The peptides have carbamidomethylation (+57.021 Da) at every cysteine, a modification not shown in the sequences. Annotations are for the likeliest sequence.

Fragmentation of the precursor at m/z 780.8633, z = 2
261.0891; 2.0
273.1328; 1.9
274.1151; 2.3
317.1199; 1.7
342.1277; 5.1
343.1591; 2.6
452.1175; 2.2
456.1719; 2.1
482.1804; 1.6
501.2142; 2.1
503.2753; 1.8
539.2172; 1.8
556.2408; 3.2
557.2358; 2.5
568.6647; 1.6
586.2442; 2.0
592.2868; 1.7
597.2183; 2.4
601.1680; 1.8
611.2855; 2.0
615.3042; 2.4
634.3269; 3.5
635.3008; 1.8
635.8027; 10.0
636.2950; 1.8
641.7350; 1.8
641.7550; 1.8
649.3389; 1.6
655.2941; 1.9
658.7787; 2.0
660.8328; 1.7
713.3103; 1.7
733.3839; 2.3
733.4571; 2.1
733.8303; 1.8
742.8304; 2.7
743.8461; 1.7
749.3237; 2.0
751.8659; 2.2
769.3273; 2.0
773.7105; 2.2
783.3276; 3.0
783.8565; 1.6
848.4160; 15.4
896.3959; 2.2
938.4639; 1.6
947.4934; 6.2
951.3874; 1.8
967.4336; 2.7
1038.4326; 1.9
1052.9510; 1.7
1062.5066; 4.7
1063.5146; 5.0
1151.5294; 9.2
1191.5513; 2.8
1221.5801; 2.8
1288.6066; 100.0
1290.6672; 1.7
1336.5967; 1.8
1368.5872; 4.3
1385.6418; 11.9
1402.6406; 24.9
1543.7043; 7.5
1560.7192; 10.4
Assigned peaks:
| m/z | ion |
|---|---|
| 503.2753 | y5 |
| 634.3269 | y6 +M |
| 733.3839 | y7 +V |
| 848.4160 | y8 +D |
| 947.4934 | y9 +V |
| 1062.5066 | y10 +D |
| 1191.5513 | y11 +E |
| 1288.6066 | y12 +P |
| 1402.6406 | y13 +N |
| 713.3103 | b7 |
| 635.8027 | y12-H2O^2 |
| 636.2950 | y12-NH3^2 |
| 1385.6418 | y13-NH3 |
| 482.1804 | b5-NH3 |
| 597.2183 | b6-NH3 |
| 1560.7192 | precursor |
| 261.0891 | ME internal |
| 342.1277 | PED internal |
| 456.1719 | NPED internal |
| 655.2941 | PEDVDV internal |
| 1063.5146 | y10 13C |
Top candidate: SANPEDVDVMEAGVK - near certain, 99%
Chemical formula: C64H105N17O26S | Calculated monoisotopic mass: 1559.7137 Da | Precursor error: -1.1 ppm | Matched intensity: 68% | Bonds covered: 9 of 14 | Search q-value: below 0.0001 | Protein's organism: Caulobacter vibrioides

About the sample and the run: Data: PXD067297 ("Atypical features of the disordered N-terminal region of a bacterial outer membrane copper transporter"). Sample from Caulobacter vibrioides NA1000. Recorded for this sample: strain: NA1000; medium: PYE. Digestion protease: trypsin. Instrument of acquisition: timsTOF Pro.